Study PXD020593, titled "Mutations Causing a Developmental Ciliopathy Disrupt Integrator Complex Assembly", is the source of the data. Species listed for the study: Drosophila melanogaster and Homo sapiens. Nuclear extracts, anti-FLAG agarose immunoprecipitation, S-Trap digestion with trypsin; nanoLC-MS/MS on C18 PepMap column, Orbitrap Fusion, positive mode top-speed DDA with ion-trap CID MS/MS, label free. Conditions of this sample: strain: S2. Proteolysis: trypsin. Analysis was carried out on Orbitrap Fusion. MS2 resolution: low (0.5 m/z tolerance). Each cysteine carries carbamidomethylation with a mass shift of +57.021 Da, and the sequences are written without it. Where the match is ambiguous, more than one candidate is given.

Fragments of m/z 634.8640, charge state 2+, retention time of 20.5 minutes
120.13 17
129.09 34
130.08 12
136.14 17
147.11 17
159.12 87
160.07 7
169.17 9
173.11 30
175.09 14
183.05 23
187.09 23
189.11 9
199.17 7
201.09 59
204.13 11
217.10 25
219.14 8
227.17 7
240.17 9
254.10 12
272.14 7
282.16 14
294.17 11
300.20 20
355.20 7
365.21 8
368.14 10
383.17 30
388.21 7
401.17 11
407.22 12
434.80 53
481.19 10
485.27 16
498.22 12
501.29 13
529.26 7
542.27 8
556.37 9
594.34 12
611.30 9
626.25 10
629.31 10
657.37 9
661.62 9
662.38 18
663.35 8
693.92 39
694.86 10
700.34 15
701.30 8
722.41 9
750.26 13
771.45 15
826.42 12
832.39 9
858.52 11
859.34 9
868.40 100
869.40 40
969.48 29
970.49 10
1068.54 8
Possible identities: {"EAVTPAAQLLQK": 0.99}
PTMs: none; Chemical formula: C56H97N15O18; Error: -0.1 ppm; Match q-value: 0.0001; Order not fixed by the main ion series: E1-A2, L10-Q11
Fragment ions: [(129.09, "y(1)-H2O"), (147.11, "y(1)"), (173.11, "a(2)"), (183.05, "b(2)-H2O"), (201.09, "b(2)"), (272.14, "a(3)"), (282.16, "b(3)-H2O"), (300.20, "b(3)"), (383.17, "b(4)-H2O"), (388.21, "y(3)"), (401.17, "b(4)"), (434.80, "y(8) 2+"), (485.27, "y(9) 2+"), (498.22, "b(5)"), (501.29, "y(4)"), (611.30, "y(5)-H2O"), (629.31, "y(5)"), (700.34, "y(6)"), (701.30, "y(6) M+1"), (750.26, "b(8)-H2O"), (771.45, "y(7)"), (868.40, "y(8)"), (869.40, "y(8) M+1"), (969.48, "y(9)"), (970.49, "y(9) M+1"), (1068.54, "y(10)")]